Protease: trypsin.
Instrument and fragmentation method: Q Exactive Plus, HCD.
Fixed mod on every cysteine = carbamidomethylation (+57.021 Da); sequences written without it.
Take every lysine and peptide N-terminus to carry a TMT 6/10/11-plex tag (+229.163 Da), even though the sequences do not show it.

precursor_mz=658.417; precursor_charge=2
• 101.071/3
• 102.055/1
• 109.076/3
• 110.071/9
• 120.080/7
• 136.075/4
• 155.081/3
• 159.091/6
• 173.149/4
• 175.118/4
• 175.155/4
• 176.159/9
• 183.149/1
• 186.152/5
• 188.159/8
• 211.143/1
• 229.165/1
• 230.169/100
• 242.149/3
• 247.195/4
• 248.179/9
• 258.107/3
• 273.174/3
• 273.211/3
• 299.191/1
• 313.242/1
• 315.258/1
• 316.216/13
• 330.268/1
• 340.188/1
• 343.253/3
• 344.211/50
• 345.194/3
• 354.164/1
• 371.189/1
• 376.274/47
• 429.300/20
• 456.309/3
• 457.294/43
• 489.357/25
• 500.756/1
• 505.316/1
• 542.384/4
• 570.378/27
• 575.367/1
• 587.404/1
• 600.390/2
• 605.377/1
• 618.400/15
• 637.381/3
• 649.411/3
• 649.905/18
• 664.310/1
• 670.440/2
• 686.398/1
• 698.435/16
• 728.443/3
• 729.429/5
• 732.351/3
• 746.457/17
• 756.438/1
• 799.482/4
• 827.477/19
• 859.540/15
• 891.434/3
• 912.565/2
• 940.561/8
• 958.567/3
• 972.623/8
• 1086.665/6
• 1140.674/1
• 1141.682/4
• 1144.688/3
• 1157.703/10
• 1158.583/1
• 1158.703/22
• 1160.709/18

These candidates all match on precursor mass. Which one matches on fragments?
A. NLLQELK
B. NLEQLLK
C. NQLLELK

The peptide is NLLQELK (A). Totals of matched b and y ions: 12 for A, 8 for B and 8 for C.

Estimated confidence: firm
Labelled peaks: 101.071 Q immonium, 102.055 E immonium, 230.169 tag ion, 242.149 int LQ, 258.107 int QE, 316.216 a1, 344.211 b1, 371.189 int LQE, 376.274 y1, 429.300 a2, 457.294 b2, 489.357 y2, 542.384 a3, 570.378 b3, 600.390 y3-H2O, 618.400 y3, 649.411 precursor-H2O++, 649.905 precursor-NH3++, 670.440 a4, 698.435 b4, 728.443 y4-H2O, 729.429 y4-NH3, 746.457 y4, 799.482 a5, 827.477 b5, 859.540 y5, 912.565 a6, 940.561 b6, 972.623 y6